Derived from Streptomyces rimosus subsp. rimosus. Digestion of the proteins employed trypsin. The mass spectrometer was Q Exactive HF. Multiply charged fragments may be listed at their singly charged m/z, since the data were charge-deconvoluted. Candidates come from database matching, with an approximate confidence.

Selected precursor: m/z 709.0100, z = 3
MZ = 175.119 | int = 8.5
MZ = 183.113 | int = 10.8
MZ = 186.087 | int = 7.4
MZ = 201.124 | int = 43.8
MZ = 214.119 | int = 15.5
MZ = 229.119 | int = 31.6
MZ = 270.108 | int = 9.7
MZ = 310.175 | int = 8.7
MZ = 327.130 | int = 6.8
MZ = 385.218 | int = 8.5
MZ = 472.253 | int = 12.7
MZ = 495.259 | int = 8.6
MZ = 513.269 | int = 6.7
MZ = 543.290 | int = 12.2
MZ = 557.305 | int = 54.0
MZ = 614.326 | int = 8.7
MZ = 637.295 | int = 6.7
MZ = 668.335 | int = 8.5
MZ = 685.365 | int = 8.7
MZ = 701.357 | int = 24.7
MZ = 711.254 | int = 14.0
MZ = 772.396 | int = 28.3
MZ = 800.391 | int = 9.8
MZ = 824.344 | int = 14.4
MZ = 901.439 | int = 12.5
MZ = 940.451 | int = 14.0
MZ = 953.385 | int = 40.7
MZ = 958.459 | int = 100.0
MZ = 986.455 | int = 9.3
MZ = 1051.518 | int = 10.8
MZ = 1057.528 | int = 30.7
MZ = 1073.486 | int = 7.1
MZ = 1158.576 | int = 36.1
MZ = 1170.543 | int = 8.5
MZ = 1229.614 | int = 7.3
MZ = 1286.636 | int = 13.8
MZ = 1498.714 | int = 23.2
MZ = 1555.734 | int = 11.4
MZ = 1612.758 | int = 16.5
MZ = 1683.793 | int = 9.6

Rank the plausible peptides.
EVVNAGGPDGATVGEASAASHTK (prob. 0.99)

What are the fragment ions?
m/z 186.087: int NA
m/z 201.124: a2
m/z 214.119: int VN
m/z 229.119: b2
m/z 270.108: int GPD
m/z 310.175: b3-H2O
m/z 327.130: int GGPD
m/z 385.218: y3
m/z 472.253: y4
m/z 495.259: b5-H2O
m/z 513.269: b5
m/z 543.290: y5
m/z 614.326: y6
m/z 701.357: y7
m/z 772.396: y8
m/z 901.439: y9
m/z 940.451: y10-H2O
m/z 958.459: y10
m/z 1057.528: y11
m/z 1158.576: y12
m/z 1229.614: y13
m/z 1286.636: y14
m/z 1498.714: y16
m/z 1555.734: y17
m/z 1612.758: y18
m/z 1683.793: y19

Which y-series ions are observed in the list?
y3, y4, y5, y6, y7, y8, y9, y10, y11, y12, y13, y14, y16, y17, y18 and y19.

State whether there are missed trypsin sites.
None present.